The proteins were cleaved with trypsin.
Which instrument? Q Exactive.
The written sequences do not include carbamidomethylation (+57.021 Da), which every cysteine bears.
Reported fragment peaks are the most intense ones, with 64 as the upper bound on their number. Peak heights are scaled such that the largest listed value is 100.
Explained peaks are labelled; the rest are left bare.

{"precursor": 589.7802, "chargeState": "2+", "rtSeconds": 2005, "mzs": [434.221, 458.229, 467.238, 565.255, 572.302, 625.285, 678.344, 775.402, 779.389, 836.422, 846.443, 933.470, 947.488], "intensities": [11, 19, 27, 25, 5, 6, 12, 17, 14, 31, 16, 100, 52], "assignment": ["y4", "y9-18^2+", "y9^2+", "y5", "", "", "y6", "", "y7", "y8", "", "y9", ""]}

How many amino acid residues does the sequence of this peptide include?
Length: 11 residues.

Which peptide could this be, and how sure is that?
#1 NMPGTIMAMGR | 99%

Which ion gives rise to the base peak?
The annotation at m/z 933.470 is y9, which stands for the last 9 residues (PGTIMAMGR), charge 1+.